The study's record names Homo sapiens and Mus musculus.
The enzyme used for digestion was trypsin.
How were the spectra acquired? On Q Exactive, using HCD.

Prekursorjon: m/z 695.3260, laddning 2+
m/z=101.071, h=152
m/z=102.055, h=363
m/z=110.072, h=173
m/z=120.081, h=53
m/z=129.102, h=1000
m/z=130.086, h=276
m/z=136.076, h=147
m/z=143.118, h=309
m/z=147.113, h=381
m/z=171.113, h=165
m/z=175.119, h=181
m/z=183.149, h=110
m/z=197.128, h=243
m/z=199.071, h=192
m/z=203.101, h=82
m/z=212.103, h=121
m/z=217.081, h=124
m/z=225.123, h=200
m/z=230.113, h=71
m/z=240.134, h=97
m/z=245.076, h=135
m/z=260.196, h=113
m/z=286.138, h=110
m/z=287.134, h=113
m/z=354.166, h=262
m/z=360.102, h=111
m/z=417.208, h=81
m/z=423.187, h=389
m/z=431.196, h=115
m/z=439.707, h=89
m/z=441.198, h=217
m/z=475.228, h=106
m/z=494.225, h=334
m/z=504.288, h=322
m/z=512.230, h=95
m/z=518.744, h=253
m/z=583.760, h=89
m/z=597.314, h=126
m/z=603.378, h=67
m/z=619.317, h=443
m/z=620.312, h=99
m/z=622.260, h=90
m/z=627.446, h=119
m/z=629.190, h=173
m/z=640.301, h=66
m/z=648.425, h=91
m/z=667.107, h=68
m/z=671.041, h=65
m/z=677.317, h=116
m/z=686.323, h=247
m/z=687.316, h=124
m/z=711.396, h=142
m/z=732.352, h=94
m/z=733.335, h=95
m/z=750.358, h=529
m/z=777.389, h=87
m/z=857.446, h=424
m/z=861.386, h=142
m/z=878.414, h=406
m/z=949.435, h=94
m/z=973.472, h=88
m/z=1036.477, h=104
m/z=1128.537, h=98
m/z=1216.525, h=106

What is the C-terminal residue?
Lysine, i.e. K.

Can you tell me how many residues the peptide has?
12 amino acid residues.

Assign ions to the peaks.
101.071: immonium Q, 102.055: immonium E, 129.102: y1-H2O+, 130.086: y1-NH3+, 147.113: y1+, 197.128: a2+, 199.071: internal ES-H2O, 217.081: internal ES, 225.123: b2+, 287.134: internal SAQ, 354.166: b3+, 423.187: b4-H2O+, 431.196: y7-NH3++, 439.707: y7++, 441.198: b4+, 475.228: y8++, 494.225: b5-H2O+, 504.288: y4+, 512.230: b5+, 518.744: y9++, 619.317: y5+, 622.260: b11++, 640.301: b6+, 686.323: parent-H2O++, 732.352: y6-H2O+, 733.335: y6-NH3+, 750.358: y6+, 861.386: y7-NH3+, 878.414: y7+, 949.435: y8+, 1036.477: y9+

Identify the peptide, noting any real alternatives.
[-17.0265]-QLESAQMDSNRK
Match probability: 0.99

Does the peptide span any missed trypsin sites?
1, after R11.